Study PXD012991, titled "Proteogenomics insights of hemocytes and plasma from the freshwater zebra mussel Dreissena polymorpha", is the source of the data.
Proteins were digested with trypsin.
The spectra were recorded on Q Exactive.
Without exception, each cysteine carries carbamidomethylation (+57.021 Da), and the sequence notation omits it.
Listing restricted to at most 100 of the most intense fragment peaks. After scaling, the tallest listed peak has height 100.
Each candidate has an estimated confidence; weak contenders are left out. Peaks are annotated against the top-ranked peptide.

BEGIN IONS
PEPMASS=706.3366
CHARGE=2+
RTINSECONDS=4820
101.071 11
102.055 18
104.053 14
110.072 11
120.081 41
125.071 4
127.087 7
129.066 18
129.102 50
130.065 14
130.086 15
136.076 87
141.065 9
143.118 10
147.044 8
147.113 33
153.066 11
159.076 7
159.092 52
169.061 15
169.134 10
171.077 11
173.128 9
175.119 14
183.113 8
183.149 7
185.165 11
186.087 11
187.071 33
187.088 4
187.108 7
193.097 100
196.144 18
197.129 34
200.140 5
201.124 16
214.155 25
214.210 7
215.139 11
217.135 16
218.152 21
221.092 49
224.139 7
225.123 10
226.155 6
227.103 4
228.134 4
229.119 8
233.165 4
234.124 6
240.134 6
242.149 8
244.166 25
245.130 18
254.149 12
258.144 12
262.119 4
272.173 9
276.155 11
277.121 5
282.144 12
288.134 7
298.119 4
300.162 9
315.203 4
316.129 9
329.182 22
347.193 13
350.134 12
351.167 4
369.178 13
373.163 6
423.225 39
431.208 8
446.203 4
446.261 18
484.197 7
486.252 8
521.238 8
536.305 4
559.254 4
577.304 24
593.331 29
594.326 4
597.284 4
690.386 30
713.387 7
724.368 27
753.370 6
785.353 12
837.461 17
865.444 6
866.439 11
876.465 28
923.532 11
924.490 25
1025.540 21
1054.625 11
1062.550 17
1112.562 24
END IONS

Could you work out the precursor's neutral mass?
Multiplying (m/z − 1.00728) by 2 gives a neutral mass of 1410.659 Da.

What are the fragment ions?
y1 +K	147.113
y2 +A	218.152
y3 +E	347.193
y4 +V	446.261
y5 +M	577.304
y6 +L	690.386
y7 +W	876.465
y8 +W	1062.550
b2 +GY	221.092
b3 +E	350.134
y1-H2O	129.102
y1-NH3	130.086
y2-H2O	200.140
y2-NH3	201.124
y3-H2O	329.182
a2	193.097
int WWL	486.252
imm E	102.055
imm M	104.053
imm Y	136.076
imm W	159.092

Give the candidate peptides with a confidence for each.
GYEWWLMVEAK, firm, 99%